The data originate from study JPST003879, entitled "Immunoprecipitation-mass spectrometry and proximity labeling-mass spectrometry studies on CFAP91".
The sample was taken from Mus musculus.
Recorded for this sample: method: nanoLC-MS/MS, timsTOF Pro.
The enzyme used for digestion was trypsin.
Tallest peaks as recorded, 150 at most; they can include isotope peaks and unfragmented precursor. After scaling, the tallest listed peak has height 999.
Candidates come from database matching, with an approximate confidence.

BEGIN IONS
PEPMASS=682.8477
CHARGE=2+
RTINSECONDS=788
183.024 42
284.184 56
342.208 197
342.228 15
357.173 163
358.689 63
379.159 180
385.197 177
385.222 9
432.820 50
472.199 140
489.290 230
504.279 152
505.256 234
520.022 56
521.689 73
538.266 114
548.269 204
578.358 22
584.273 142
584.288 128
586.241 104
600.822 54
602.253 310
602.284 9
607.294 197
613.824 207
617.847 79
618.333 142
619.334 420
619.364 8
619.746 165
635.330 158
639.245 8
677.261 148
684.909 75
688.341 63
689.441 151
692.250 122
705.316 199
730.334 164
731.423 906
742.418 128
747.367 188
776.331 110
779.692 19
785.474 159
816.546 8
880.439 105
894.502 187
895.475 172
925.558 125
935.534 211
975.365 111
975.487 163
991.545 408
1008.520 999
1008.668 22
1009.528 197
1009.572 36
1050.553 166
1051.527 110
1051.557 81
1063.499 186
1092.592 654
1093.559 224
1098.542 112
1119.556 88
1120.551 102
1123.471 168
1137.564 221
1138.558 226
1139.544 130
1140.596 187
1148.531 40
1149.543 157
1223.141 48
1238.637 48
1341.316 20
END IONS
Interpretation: (cam)-AVENYLIQMAR 0.75
Measured neutral mass: 1363.681 Da
Ions assigned: 357.17 b3, 504.28 internal-NYLI, 505.26 y4, 618.33 y5, 730.33 b6-NH3, 731.42 y6, 747.37 b6, 894.50 y7, 1008.52 y8, 1009.53 y8+i, 1119.56 b9, 1120.55 y9-NH3, 1137.56 y9, 1138.56 y9+i